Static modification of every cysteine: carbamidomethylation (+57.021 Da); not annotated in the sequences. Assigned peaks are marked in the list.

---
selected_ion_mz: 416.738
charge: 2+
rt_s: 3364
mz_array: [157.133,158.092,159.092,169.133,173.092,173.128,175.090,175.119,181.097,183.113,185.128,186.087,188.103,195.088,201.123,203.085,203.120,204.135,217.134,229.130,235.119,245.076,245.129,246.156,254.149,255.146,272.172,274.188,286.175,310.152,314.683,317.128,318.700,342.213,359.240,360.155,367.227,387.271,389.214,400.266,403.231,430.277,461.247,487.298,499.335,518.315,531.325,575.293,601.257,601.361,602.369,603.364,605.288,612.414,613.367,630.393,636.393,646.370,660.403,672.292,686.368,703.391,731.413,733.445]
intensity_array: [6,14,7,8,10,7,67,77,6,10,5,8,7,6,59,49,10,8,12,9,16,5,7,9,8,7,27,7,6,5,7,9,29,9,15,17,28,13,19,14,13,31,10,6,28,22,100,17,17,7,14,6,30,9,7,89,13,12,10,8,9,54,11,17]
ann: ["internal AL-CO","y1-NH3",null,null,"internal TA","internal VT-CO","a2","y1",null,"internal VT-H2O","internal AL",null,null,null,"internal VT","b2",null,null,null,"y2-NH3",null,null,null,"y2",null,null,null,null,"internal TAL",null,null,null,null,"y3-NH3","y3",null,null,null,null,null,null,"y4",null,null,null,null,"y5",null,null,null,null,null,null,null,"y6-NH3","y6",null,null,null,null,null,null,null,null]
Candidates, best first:
- AMVTALAR, probability 99%
Mods: none
Source protein: Periplasmic glucan biosynthesis protein MdoG (mdoG, Q5LPF9)
Species: Ruegeria pomeroyi
Neutral mass: 831.461 Da
Order not shown by the fragments: A1-M2

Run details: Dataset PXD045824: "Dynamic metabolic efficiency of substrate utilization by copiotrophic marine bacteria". Species in the dataset: Alteromonas macleodii and Ruegeria pomeroyi DSS-3. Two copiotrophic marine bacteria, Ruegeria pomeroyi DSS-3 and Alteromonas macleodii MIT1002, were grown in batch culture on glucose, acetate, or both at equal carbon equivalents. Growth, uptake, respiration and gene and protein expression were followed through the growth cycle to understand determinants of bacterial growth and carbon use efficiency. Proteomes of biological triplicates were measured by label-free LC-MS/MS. Sample conditions: strain: DSS-3; material: cells; medium: acetate. The proteins had been digested by trypsin. Acquired on Orbitrap Fusion.